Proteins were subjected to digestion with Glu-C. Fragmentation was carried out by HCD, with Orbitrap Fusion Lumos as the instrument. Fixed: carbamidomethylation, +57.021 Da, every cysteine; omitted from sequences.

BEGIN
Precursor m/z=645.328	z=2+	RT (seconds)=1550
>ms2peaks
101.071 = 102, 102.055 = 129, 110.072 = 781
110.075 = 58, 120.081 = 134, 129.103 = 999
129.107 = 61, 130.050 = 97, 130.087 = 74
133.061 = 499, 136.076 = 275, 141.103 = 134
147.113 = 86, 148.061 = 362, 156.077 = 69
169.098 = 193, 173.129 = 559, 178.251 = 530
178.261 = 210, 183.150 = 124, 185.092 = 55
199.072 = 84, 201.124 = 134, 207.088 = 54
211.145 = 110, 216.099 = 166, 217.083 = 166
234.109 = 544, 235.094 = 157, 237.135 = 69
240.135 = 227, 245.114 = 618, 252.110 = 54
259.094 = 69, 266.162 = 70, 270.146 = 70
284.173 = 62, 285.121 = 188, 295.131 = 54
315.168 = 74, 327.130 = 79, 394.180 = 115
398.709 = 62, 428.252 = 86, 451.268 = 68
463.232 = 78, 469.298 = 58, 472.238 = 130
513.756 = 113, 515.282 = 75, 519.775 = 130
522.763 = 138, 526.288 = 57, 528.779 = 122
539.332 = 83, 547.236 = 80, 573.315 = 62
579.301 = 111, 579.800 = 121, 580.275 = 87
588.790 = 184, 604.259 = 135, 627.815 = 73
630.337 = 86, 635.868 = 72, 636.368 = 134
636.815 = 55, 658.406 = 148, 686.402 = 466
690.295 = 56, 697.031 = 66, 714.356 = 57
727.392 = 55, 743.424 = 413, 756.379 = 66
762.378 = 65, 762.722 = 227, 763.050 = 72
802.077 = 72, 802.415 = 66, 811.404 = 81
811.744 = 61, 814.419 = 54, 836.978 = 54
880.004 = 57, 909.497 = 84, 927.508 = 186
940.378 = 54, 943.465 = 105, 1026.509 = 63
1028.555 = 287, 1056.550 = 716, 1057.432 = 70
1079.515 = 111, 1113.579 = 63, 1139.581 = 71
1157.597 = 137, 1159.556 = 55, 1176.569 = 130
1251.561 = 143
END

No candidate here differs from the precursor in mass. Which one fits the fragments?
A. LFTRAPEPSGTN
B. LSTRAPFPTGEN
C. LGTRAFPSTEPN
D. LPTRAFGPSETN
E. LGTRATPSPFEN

Best fit: D

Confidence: firm
Interpreted peaks:
133.061: y1
234.109: y2
547.236: y5
604.259: y6
1079.515: y10
1176.569: y11
588.790: y11^2
211.145: b2
539.332: b5
686.402: b6
743.424: b7
927.508: b9
1056.550: b10
528.779: b10^2
1157.597: b11
579.301: b11^2
216.099: y2-H2O
217.083: y2-NH3
580.275: y11-NH3^2
451.268: b4-NH3
909.497: b9-H2O
519.775: b10-H2O^2
1139.581: b11-H2O
183.150: a2
658.406: a6
1028.555: a10
636.815: p-NH3^2
573.315: int(PTRAF)
630.337: int(PTRAFG)
102.055: E immonium
120.081: F immonium
579.800: b11^2 isotope